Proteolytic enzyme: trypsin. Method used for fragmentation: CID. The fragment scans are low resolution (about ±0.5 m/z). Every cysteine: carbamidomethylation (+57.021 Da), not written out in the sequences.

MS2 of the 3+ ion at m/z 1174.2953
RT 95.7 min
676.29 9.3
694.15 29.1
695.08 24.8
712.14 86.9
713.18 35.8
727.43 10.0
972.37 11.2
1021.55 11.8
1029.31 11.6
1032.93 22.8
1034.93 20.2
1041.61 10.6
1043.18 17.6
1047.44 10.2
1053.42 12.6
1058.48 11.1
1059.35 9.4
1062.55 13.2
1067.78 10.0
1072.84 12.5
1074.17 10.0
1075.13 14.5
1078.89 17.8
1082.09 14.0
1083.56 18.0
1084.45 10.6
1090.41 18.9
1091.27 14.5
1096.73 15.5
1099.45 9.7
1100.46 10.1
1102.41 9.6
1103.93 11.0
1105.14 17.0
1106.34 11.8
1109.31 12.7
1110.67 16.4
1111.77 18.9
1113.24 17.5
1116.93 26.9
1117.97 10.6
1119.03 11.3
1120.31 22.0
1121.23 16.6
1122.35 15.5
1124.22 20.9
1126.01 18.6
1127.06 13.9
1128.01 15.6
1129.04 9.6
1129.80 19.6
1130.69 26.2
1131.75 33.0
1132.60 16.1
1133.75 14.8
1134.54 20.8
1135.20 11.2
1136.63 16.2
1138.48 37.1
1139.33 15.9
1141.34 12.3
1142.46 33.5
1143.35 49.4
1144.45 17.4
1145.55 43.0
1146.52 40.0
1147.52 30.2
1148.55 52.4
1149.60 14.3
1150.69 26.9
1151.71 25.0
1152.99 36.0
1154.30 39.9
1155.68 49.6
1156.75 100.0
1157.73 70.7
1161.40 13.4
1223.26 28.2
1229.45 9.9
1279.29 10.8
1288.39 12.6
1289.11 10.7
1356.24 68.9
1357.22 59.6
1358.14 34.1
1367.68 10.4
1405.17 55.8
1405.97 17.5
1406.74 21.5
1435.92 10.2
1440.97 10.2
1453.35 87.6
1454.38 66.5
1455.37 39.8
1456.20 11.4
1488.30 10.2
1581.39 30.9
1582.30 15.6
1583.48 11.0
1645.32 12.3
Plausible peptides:
  QLQQTLPPSTLASTWSSLQPQQQLALQSILSQ, probability 60%
Precursor neutral mass: 3519.864 Da
Ion assignments: 1453.35 y13, 712.14 b6, 1454.38 y13 iso1, 713.18 b6 iso1, 1581.39 y14, 694.15 b6-H2O, 1582.30 y14 iso1, 972.37 y9, 1100.46 y10